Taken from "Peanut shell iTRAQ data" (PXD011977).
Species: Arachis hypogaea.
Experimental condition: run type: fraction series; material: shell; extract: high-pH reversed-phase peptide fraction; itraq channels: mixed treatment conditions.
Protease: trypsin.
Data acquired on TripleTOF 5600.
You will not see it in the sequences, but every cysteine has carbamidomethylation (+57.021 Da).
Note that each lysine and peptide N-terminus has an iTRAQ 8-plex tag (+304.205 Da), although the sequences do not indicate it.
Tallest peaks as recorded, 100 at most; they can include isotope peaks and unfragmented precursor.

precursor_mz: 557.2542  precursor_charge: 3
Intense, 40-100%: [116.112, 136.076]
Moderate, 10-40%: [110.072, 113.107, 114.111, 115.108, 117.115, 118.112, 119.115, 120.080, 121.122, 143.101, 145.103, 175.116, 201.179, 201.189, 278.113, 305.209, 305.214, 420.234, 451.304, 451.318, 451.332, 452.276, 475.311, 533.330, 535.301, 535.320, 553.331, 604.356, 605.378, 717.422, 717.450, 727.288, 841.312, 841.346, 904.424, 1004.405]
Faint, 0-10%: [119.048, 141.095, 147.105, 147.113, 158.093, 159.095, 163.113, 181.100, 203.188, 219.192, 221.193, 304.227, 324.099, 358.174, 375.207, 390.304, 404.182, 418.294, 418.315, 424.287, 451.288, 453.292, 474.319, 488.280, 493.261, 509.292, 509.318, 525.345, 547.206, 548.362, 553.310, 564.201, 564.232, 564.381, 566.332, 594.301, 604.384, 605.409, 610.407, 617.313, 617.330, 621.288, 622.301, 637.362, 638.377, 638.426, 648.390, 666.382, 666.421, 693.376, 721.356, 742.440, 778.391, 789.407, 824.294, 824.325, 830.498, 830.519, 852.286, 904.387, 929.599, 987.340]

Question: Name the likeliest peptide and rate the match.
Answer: FTIYNYCNDR
How sure: 99%

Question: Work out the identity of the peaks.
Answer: reporter 113.11, reporter 114.11, reporter 115.11, reporter 116.11, reporter 117.12, reporter 118.11, reporter 119.12, reporter 121.12, immonium Y 136.08, y1-NH3 158.09, y1 175.12, tag ion 305.21, y3 404.18, a1 424.29, b1 452.28, b2-H2O 535.32, b2 553.33, a3 638.43, b3-H2O 648.39, b3 666.42, y5 727.29, y6-NH3 824.29, y6 841.31, y7-NH3 987.34, y7 1004.41

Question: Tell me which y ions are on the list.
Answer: y1, y3, y5, y6 and y7.

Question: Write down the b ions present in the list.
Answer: b1, b2 and b3.